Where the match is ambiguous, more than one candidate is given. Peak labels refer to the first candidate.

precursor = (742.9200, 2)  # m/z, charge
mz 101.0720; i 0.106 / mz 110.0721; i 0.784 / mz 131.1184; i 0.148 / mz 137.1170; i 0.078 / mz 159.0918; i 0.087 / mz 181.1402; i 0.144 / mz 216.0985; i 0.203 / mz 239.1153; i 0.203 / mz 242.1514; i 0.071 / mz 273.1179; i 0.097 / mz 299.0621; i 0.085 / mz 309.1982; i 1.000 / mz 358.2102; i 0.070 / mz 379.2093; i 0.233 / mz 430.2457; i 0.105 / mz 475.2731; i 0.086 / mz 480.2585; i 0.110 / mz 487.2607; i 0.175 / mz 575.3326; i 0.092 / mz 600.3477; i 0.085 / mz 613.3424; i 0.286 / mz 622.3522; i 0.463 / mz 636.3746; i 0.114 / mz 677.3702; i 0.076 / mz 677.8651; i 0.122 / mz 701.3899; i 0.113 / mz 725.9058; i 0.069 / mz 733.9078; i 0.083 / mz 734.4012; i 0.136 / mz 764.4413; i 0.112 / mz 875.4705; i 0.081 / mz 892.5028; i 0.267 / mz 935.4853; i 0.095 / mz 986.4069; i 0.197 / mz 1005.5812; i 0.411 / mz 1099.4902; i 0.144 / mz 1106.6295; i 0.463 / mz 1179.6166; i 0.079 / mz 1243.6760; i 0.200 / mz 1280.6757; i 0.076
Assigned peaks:
101.07	imm Q
110.07	imm H
181.14	y1
239.12	internal HT
242.15	b2
309.20	y2
379.21	b3
480.26	b4
575.33	b5-H2O
613.34	y10-H2O²⁺
622.35	y10²⁺
636.37	y5
677.37	y11-H2O²⁺
677.87	y11-NH3²⁺
733.91	parent-H2O²⁺
734.40	parent-NH3²⁺
764.44	y6
875.47	y7-NH3
892.50	y7
1005.58	y8
1106.63	y9
1243.68	y10
Potential peptides:
#1 LQHTLQQVLDQR[+6.0201] [firm, 99%]
Mods: a heavy SILAC label on R12
Chemical formula: C57[13C]6H107N21O20
Precursor mass error: +3.5 ppm
Share of listed intensity explained: 74%
Bonds covered: 8 of 11
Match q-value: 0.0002
Protein: DNA fragmentation factor subunit alpha (DFFA, O00273)
Organism: Homo sapiens
Neutral mass: 1483.825 Da
Residues the ladder does not order: L1-Q2, V8-D10

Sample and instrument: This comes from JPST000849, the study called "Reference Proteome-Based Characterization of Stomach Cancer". The origin of the sample is Homo sapiens. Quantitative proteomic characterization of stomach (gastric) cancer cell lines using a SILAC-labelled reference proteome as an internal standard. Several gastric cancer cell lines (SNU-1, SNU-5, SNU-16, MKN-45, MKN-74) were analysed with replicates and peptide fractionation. Recorded for this sample: strain: SNU-16; material: cells; health: stomach cancer; fraction: fraction 6. Protease for the digest: trypsin. Spectra were recorded on Q Exactive using HCD fragmentation.